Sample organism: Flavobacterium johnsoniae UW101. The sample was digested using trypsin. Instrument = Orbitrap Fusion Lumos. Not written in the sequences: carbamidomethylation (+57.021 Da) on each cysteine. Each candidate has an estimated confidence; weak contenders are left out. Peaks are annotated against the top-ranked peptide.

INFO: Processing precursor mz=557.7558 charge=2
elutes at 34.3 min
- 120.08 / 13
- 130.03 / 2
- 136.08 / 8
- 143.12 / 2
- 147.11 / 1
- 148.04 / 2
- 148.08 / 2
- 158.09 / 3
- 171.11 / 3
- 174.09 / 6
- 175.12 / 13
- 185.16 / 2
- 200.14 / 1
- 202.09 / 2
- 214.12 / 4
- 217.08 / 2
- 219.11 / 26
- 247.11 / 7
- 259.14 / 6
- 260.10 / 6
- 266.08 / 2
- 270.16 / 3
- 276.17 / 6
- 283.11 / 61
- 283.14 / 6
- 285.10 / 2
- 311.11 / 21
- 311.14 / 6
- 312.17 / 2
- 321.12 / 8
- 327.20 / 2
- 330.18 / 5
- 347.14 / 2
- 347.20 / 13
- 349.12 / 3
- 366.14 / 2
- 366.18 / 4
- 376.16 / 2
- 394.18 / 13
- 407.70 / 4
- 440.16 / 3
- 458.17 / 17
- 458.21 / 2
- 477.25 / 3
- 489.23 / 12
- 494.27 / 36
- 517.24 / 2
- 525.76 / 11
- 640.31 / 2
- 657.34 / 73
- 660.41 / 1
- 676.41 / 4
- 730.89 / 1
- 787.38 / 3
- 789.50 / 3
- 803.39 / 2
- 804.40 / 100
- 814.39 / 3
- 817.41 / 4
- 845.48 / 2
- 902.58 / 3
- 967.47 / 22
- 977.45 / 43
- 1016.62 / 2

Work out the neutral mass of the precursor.
The neutral mass is 1113.497 Da, from (m/z − 1.00728) × 2.

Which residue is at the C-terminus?
Arginine, written R.

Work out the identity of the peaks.
120.08 F immonium, 136.08 Y immonium, 158.09 y1-17, 175.12 y1, 219.11 int FA, 247.11 b2-64, 259.14 y2-17, 276.17 y2, 283.11 a2, 283.14 int YF-28, 311.11 b2, 311.14 int YF, 330.18 y3-17, 347.20 y3, 394.18 b3-64, 440.16 b3-18, 458.17 b3, 458.21 int FYF, 477.25 y4-17, 494.27 y4, 525.76 precursor-64^2, 640.31 y5-17, 657.34 y5, 787.38 y6-17, 804.40 y6, 967.47 y7

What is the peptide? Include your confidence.
  M[+15.9949]YFYFATR | 0.99

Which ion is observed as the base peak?
The peak at m/z 804.40 belongs to y6, i.e. the last 6 residues (FYFATR), charge 1+.

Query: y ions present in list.
y1, y2, y3, y4, y5, y6 and y7.